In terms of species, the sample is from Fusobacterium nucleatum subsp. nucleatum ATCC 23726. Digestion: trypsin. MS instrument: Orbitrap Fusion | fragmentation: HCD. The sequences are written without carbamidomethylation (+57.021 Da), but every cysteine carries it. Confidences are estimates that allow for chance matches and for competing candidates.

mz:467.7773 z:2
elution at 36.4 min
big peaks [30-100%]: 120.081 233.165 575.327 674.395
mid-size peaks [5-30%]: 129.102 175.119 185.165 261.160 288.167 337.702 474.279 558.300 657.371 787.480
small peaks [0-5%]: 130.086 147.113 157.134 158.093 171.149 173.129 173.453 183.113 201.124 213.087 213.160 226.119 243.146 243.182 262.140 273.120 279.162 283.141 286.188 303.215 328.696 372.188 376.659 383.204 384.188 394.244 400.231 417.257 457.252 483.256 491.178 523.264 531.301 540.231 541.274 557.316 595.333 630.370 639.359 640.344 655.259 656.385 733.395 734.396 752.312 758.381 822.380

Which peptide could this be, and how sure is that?
FIVTGNKR [very strong, 99%]

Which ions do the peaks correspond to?
120.081 [imm(F)], 158.093 [y1-NH3], 173.129 [int. VT-CO], 175.119 [y1], 183.113 [int. VT-H2O], 185.165 [int. IV-CO], 201.124 [int. VT], 213.160 [int. IV], 233.165 [a2], 243.146 [int. NK], 261.160 [b2], 273.120 [int. TGN], 279.162 [y5-H2O++], 286.188 [y2-NH3], 288.167 [y5++], 303.215 [y2], 328.696 [y6-H2O++], 337.702 [y6++], 372.188 [int. VTGN], 394.244 [y7++], 400.231 [y3-NH3], 417.257 [y3], 457.252 [y4-NH3], 474.279 [y4], 557.316 [y5-H2O], 558.300 [y5-NH3], 575.327 [y5], 656.385 [y6-H2O], 657.371 [y6-NH3], 674.395 [y6], 787.480 [y7]

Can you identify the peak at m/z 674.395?
At m/z 674.395: y6, corresponding to the last 6 residues (VTGNKR), charge 1+.